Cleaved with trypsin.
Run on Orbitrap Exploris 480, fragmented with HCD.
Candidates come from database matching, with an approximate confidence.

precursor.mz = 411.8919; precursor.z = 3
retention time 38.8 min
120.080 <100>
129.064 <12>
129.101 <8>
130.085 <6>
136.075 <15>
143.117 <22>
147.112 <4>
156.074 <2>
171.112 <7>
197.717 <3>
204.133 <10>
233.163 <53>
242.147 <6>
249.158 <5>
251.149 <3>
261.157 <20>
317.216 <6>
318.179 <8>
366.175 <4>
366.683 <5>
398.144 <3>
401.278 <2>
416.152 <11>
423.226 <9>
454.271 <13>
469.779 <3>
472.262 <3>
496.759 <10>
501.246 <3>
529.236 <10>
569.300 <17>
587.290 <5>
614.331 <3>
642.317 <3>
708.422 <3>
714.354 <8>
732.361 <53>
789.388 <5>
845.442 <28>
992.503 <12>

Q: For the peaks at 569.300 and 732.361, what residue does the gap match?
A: A difference of 163.061 is observed; it matches tyrosine (Y), residue mass 163.063.

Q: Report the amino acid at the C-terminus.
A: Lysine, written K.

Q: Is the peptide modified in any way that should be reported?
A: No, nothing to report.

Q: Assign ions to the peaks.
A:
147.112 → y1
204.133 → y2
317.216 → y3
454.271 → y4
569.300 → y5
732.361 → y6
366.683 → y6 2+
845.442 → y7
423.226 → y7 2+
992.503 → y8
496.759 → y8 2+
129.064 → b2
242.147 → b3
129.101 → y1-H2O
130.085 → y1-NH3
714.354 → y6-H2O
143.117 → int GL-CO
171.112 → int GL
233.163 → int LF-CO
251.149 → int HL
261.157 → int LF
318.179 → int GLF
366.175 → int DHL
416.152 → int YDH
529.236 → int LYDH
120.080 → immonium F
136.075 → immonium Y

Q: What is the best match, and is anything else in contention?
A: AGLFLYDHLGK
Certainty: 0.99